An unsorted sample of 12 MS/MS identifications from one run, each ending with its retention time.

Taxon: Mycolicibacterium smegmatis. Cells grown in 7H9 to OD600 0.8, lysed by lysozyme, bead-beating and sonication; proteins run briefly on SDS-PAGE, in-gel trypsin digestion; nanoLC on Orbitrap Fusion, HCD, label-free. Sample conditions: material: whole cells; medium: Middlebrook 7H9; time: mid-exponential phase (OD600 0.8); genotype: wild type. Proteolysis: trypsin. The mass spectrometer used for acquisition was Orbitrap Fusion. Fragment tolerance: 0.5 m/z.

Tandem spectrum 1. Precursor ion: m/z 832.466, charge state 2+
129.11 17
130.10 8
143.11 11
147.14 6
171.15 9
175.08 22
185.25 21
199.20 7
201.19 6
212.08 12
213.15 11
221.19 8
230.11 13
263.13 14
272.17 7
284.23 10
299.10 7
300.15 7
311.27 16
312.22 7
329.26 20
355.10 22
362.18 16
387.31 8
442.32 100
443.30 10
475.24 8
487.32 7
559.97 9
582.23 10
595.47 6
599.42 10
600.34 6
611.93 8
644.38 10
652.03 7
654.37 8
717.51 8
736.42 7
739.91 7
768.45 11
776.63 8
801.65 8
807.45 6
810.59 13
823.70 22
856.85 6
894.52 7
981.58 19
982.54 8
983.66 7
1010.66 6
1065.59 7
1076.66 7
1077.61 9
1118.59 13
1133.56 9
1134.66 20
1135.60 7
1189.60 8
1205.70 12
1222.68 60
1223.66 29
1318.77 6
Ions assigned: 175.08 [y1]; 272.17 [y2]; 654.37 [y6]; 810.59 [y7]; 1222.68 [y12]; 768.45 [y15(2+)]; 129.11 [b2]; 230.11 [b3]; 1010.66 [b11]; 1076.66 [y10-H2O]; 1077.61 [y10-NH3]; 1133.56 [y11-H2O]; 1134.66 [y11-NH3]; 212.08 [b3-H2O]; 599.42 [a8]; 311.27 [y3-H2O or b4-H2O]; 329.26 [y3 or b4]; 442.32 [y4 or b5]; 611.93 [y12(2+) or b13(2+)]; 1205.70 [b13-NH3 or y12-NH3]; 823.70 [precursor-H2O(2+)]; 1135.60 [y11-NH3 isotope]; 1223.66 [y12 isotope]
Proposed peptide: GATVIAGGNIRPDIGPR, probability 0.99
Retention time: 44.7 min

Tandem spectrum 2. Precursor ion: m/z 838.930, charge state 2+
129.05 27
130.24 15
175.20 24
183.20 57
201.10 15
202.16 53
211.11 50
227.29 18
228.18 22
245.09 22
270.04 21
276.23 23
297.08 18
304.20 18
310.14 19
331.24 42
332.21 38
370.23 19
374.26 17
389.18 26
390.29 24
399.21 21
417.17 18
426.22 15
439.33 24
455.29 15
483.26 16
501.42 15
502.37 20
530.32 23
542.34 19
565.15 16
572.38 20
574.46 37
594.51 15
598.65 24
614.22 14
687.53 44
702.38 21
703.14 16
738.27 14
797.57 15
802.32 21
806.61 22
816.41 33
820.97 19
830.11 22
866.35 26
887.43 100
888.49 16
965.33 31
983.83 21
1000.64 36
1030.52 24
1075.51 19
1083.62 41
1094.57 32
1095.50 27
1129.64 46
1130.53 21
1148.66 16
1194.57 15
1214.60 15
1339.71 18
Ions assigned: 175.20 [y1]; 374.26 [y3]; 574.46 [y5]; 687.53 [y6]; 816.41 [y7]; 887.43 [y8]; 1000.64 [y9]; 417.17 [b4]; 530.32 [b5]; 270.04 [b3-H2O]; 399.21 [b4-H2O]; 1214.60 [b11-H2O]; 389.18 [a4]; 502.37 [a5]; 830.11 [precursor-H2O(2+)]; 888.49 [y8 isotope]
Proposed peptide: ASEELM(+15.99)IAEIEAAKR, probability 0.99
Retention time: 48.3 min

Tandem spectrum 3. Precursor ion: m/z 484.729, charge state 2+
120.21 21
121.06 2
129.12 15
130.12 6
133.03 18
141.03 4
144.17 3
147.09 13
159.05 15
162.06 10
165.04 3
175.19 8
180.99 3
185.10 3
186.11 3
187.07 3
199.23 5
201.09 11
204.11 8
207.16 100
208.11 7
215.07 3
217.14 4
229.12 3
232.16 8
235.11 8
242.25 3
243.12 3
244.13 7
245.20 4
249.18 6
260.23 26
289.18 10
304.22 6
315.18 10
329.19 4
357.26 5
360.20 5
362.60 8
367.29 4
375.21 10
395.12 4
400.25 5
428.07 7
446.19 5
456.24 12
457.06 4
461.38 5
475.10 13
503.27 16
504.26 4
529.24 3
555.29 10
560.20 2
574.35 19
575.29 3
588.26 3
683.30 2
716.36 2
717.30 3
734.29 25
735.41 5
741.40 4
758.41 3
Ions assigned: 147.09 [y1]; 260.23 [y2]; 375.21 [y3]; 446.19 [y4]; 503.27 [y5]; 574.35 [y6]; 734.29 [y7]; 235.11 [b2]; 395.12 [b3]; 129.12 [y1-H2O]; 357.26 [y3-H2O]; 716.36 [y7-H2O]; 717.30 [y7-NH3]; 217.14 [b2-H2O]; 207.16 [a2]; 120.21 [imm(F)]; 504.26 [y5 isotope]; 575.29 [y6 isotope]; 735.41 [y7 isotope]
Proposed peptide: SFC(+57.02)AGADLK, probability 0.99
Retention time: 31.8 min

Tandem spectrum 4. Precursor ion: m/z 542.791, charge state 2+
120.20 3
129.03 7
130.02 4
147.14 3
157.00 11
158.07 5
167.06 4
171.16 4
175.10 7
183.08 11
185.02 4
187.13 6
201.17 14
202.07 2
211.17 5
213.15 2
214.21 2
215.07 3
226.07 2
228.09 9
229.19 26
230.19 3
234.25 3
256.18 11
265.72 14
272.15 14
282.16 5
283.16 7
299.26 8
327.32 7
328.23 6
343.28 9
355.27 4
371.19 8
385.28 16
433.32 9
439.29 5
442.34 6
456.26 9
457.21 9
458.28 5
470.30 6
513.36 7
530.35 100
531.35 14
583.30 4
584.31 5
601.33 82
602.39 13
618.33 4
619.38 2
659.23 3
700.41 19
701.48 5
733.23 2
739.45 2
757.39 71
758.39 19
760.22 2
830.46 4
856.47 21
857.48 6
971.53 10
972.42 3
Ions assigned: 175.10 [y1]; 433.32 [y5]; 530.35 [y6]; 265.72 [y6(2+)]; 601.33 [y7]; 700.41 [y8]; 757.39 [y9]; 856.47 [y10]; 971.53 [y11]; 229.19 [b2]; 328.23 [b3]; 385.28 [b4]; 513.36 [y6-NH3]; 583.30 [y7-H2O]; 584.31 [y7-NH3]; 739.45 [y9-H2O]; 211.17 [b2-H2O]; 201.17 [a2]; 456.26 [a5]; 531.35 [y6 isotope]; 602.39 [y7 isotope]; 701.48 [y8 isotope]; 758.39 [y9 isotope]; 857.48 [y10 isotope]; 972.42 [y11 isotope]
Proposed peptide: LDVGVAPGGGSR, probability 0.99
Retention time: 33.4 min

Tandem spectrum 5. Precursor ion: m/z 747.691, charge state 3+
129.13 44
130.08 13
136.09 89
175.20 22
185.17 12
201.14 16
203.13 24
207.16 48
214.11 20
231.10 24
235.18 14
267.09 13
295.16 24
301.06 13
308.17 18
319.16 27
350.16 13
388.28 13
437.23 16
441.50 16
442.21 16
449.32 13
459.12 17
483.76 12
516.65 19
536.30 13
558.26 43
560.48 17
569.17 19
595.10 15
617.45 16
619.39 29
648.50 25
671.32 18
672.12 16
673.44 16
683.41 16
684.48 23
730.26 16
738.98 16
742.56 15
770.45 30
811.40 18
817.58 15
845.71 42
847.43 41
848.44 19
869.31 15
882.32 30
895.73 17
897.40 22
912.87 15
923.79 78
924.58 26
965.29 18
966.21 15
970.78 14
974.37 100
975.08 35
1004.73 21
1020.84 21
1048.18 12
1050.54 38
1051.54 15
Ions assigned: 175.20 [y1]; 388.28 [y4]; 619.39 [y6]; 847.43 [y8]; 845.71 [y16(2+)]; 923.79 [y18(2+)]; 974.37 [y19(2+)]; 295.16 [b2]; 648.50 [b12(2+)]; 560.48 [b10-H2O(2+)]; 267.09 [a2]; 848.44 [y8 isotope]
Proposed peptide: M(+15.99)M(+15.99)TGVGRPQFSAVVEC(+57.02)AAAAR, probability 0.99
Retention time: 54.7 min

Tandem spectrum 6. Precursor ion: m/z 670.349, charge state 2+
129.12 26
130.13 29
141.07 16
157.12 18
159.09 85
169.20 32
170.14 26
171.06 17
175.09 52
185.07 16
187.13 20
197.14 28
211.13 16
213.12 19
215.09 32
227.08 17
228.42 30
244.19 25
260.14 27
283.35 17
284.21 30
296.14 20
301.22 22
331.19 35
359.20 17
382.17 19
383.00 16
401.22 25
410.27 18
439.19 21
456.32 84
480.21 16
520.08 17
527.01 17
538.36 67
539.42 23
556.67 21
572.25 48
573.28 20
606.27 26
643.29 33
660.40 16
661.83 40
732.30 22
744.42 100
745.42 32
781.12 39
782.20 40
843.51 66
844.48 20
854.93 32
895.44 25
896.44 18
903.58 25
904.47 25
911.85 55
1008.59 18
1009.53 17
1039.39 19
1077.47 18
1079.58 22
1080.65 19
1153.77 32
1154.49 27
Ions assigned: 175.09 [y1]; 572.25 [y4]; 643.29 [y5]; 744.42 [y6]; 843.51 [y7]; 1039.39 [y9]; 1153.77 [y11]; 244.19 [b2]; 301.22 [b3]; 157.12 [y1-H2O]; 1079.58 [y10-NH3]; 573.28 [y4 isotope]; 745.42 [y6 isotope]; 844.48 [y7 isotope]; 1080.65 [y10-NH3 isotope]
Proposed peptide: WGGPVVTAPHYR, probability 0.99
Retention time: 40.0 min

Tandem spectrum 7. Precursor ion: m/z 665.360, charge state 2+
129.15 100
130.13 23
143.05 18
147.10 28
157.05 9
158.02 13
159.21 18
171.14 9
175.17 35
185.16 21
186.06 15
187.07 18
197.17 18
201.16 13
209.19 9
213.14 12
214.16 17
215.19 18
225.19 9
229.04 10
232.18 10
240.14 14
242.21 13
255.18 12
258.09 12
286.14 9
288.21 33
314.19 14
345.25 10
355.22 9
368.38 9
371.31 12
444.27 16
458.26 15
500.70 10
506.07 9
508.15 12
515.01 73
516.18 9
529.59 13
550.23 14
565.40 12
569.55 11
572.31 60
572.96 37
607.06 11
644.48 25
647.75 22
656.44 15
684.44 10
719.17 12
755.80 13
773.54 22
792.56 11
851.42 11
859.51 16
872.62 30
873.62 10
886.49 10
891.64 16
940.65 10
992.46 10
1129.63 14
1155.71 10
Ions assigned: 175.17 [y1]; 232.18 [y2]; 345.25 [y3]; 444.27 [y4]; 644.48 [y6]; 773.54 [y7]; 872.62 [y8]; 515.01 [y9(2+)]; 572.31 [y10(2+)]; 187.07 [b2]; 458.26 [b4]; 886.49 [b8]; 1155.71 [b11]; 214.16 [y2-H2O]; 215.19 [y2-NH3]; 159.21 [a2]; 656.44 [precursor-H2O(2+)]; 873.62 [y8 isotope]
Proposed peptide: GEDRVESIVLGR, probability 0.99
Retention time: 45.0 min

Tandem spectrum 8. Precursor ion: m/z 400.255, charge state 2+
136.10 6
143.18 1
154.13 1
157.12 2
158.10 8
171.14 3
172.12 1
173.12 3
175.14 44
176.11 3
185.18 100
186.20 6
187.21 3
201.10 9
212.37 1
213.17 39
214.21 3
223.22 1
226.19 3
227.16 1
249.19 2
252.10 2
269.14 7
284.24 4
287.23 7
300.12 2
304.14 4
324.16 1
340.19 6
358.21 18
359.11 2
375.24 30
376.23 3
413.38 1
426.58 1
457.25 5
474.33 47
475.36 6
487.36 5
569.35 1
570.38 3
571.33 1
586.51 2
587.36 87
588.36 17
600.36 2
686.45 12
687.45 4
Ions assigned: 175.14 [y1]; 304.14 [y2]; 375.24 [y3]; 474.33 [y4]; 587.36 [y5]; 686.45 [y6]; 213.17 [b2]; 157.12 [y1-H2O]; 158.10 [y1-NH3]; 287.23 [y2-NH3]; 358.21 [y3-NH3]; 457.25 [y4-NH3]; 570.38 [y5-NH3]; 185.18 [a2]; 359.11 [y3-NH3 isotope]; 376.23 [y3 isotope]; 475.36 [y4 isotope]; 571.33 [y5-NH3 isotope]; 588.36 [y5 isotope]; 687.45 [y6 isotope]
Proposed peptide: LVIVAER, probability 0.99
Retention time: 34.7 min

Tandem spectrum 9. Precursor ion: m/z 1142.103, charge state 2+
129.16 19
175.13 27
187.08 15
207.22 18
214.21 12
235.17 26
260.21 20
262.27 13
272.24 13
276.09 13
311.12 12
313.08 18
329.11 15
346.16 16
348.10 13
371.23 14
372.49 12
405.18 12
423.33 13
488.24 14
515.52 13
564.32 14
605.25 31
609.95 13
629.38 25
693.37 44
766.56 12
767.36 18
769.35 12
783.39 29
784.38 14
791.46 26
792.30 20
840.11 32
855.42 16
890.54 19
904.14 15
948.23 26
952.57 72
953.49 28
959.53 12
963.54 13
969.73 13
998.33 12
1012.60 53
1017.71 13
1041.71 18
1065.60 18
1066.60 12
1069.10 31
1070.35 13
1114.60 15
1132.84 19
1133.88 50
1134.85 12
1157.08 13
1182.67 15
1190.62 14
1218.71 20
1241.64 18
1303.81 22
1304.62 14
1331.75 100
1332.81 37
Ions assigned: 260.21 [y2]; 605.25 [y5]; 855.42 [y7]; 952.57 [y8]; 1065.60 [y9]; 214.21 [b2]; 791.46 [b7]; 1218.71 [b11]; 1331.75 [b12]; 840.11 [b15(2+)]; 890.54 [b16(2+)]; 948.23 [b17(2+)]; 1012.60 [b18(2+)]; 1069.10 [b19(2+)]; 371.23 [y3-H2O]; 488.24 [b4-H2O]; 963.54 [a9]; 1190.62 [a11]; 129.16 [a1 or y1-H2O]; 953.49 [y8 isotope]; 1066.60 [y9 isotope]; 1332.81 [b12 isotope]
Proposed peptide: RGEYLGDTVQVIPHITDEIK, probability 0.99
Retention time: 70.3 min

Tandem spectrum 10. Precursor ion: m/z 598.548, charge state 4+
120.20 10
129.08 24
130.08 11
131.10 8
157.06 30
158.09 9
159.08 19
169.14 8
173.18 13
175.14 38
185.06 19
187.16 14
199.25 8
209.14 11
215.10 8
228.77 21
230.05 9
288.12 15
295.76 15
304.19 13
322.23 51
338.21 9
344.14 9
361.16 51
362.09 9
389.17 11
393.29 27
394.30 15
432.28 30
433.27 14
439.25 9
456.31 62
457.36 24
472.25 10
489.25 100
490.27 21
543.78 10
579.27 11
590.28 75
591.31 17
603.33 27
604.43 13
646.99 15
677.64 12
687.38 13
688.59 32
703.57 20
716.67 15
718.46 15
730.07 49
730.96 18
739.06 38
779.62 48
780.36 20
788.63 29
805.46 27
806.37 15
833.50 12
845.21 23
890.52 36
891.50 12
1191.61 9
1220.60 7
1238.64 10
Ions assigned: 175.14 [y1]; 304.19 [y2]; 361.16 [y3]; 432.28 [y4]; 489.25 [y5]; 590.28 [y6]; 295.76 [y6(2+)]; 185.06 [b2]; 322.23 [b3]; 393.29 [b4]; 579.27 [b5]; 1238.64 [b11]; 688.59 [b12(2+)]; 739.06 [b13(2+)]; 788.63 [b14(2+)]; 845.21 [b15(2+)]; 344.14 [y3-NH3]; 472.25 [y5-NH3]; 833.50 [y16-H2O(2+)]; 805.46 [b7-NH3]; 1220.60 [b11-H2O]; 730.07 [b13-H2O(2+)]; 779.62 [b14-H2O(2+)]; 157.06 [y1-H2O or a2]; 159.08 [imm(W)]; 362.09 [y3 isotope]; 490.27 [y5 isotope]; 591.31 [y6 isotope]; 806.37 [b7-NH3 isotope]
Proposed peptide: ALHAWENDDSVHTVLLTGAGER, probability 0.99
Retention time: 57.0 min

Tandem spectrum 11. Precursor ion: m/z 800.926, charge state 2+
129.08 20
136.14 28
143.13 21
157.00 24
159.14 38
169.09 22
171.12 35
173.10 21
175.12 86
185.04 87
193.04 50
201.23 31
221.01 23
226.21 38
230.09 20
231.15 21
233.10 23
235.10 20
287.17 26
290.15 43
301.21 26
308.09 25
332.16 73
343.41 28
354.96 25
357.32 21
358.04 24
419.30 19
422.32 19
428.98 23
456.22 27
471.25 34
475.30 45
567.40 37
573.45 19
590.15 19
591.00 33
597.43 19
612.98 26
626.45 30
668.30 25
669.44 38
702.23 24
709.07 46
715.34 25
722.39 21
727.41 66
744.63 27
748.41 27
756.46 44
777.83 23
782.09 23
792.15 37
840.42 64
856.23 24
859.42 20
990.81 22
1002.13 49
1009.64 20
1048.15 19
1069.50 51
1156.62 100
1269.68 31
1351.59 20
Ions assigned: 175.12 [y1]; 475.30 [y4]; 590.15 [y5]; 727.41 [y6]; 840.42 [y7]; 456.22 [y8(2+)]; 1069.50 [y10]; 1156.62 [y11]; 1269.68 [y12]; 709.07 [y13(2+)]; 744.63 [y14(2+)]; 185.04 [b2]; 332.16 [b3]; 626.45 [y12-H2O(2+)]; 157.00 [a2 or y1-H2O]; 792.15 [precursor-H2O(2+)]
Proposed peptide: IAFISGTAIHDTAQR, probability 0.99
Retention time: 45.2 min

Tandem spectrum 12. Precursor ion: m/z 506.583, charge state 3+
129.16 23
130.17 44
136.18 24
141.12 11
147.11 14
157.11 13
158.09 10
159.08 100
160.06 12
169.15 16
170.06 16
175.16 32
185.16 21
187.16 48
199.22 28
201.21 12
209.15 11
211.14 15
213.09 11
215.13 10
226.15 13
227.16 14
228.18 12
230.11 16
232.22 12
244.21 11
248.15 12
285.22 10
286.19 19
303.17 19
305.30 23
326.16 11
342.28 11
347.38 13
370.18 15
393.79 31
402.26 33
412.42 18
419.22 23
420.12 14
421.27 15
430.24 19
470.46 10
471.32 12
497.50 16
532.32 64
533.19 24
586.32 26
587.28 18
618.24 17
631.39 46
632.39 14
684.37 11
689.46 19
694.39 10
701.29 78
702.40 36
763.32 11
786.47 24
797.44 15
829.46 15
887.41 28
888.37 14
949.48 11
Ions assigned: 147.11 [y1]; 248.15 [y2]; 305.30 [y3]; 419.22 [y4]; 532.32 [y5]; 631.39 [y6]; 471.32 [b5]; 586.32 [b6]; 701.29 [b7]; 887.41 [b8]; 211.14 [b2-NH3]; 342.28 [b7-H2O(2+)]; 159.08 [imm(W)]; 533.19 [y5 isotope]; 632.39 [y6 isotope]; 702.40 [b7 isotope]; 888.37 [b8 isotope]
Proposed peptide: ARADGDDWVLNGTK, probability 0.99
Retention time: 38.2 min